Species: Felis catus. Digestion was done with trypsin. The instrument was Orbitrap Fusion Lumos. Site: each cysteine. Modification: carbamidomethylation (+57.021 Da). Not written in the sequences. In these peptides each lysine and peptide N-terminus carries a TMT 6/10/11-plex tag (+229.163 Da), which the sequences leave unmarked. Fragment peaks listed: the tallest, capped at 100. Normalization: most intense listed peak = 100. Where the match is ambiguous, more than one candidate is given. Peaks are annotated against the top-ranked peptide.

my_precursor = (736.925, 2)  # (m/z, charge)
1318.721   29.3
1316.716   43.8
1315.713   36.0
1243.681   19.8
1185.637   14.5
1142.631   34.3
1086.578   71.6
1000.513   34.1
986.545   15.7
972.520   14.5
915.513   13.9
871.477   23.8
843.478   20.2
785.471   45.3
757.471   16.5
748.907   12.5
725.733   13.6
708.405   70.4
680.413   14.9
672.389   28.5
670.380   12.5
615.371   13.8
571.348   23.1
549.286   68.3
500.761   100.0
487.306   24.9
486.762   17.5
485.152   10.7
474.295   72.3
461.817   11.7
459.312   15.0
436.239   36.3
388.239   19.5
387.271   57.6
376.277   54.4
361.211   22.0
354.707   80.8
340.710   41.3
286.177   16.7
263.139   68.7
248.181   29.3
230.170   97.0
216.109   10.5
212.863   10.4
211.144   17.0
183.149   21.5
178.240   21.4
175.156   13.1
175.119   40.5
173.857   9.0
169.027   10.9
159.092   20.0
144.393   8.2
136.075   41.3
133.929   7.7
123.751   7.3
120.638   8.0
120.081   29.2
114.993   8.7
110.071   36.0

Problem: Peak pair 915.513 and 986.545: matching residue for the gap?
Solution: Observed 71.032, residue mass 71.037, matched to alanine (A).

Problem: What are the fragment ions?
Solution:
- y1, 175.119
- y3, 387.271
- y8, 915.513
- y9, 986.545
- y11, 1142.631
- b2, 388.239
- b3, 487.306
- b5, 615.371
- b6, 672.389
- b7, 785.471
- b9, 1086.578
- b10, 1185.637
- a3, 459.312
- a7, 757.471
- imm. W, 159.092
- intact tag, 230.170

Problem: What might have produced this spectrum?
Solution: TGVAGGLWDVLR
Certainty: 99%